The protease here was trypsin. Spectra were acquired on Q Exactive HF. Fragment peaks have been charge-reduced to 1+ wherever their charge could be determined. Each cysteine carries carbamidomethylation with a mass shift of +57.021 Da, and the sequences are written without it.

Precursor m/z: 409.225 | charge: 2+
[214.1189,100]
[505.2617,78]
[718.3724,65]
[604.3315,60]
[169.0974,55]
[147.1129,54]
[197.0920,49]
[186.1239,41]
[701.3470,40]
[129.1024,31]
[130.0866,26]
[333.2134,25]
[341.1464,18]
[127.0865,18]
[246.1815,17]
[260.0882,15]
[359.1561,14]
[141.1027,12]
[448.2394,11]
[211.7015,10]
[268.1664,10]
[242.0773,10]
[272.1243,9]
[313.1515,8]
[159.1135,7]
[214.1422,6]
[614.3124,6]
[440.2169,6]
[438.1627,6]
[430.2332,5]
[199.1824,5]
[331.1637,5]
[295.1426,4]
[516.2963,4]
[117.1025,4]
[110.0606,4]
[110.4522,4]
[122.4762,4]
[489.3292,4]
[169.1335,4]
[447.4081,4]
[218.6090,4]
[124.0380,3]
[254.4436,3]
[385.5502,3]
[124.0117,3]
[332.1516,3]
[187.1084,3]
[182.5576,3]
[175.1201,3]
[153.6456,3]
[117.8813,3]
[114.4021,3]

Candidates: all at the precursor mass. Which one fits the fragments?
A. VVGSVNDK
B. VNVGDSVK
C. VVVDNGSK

B, which is VNVGDSVK. Matched ions (b and y): 2 for A, 8 for B and 2 for C.

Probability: 0.99
What each peak is:
mz,ion
147.1129,y1
246.1815,y2
333.2134,y3
448.2394,y4
505.2617,y5
604.3315,y6
718.3724,y7
214.1189,b2
129.1024,y1-H2O
130.0866,y1-NH3
430.2332,y4-H2O
701.3470,y7-NH3
197.0920,b2-NH3
186.1239,a2
159.1135,int. SV-CO
169.0974,int. SV-H2O
187.1084,int. SV
242.0773,int. GDS-H2O
260.0882,int. GDS
272.1243,int. VGD
359.1561,int. VGDS